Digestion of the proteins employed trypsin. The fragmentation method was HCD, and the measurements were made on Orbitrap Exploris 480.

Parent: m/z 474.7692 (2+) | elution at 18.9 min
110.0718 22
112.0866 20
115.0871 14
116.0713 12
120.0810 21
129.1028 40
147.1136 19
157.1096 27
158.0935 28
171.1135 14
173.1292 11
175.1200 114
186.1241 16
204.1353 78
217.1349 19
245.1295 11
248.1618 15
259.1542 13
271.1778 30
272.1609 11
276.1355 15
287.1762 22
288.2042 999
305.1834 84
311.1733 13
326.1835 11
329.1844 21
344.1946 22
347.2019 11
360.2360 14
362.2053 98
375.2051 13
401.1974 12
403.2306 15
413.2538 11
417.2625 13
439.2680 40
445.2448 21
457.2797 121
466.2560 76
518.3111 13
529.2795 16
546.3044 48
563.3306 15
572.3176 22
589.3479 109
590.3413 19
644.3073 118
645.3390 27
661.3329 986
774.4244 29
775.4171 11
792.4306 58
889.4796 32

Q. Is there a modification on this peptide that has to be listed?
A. No, there is none to report.

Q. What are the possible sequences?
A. RFLEDIR, high

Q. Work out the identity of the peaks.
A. 175.12 y1+, 288.20 y2+, 403.23 y3+, 792.43 y6+, 417.26 b3+, 546.30 b4+, 661.33 b5+, 774.42 b6+, 157.11 y1-H2O+, 158.09 y1-NH3+, 271.18 y2-NH3+, 529.28 b4-NH3+, 644.31 b5-NH3+, 518.31 a4+, 466.26 parent-NH3++, 112.09 R-NH3 immonium, 120.08 F immonium

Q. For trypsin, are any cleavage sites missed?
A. Uncut after R1; total 1.

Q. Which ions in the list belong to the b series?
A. b3, b4, b5 and b6.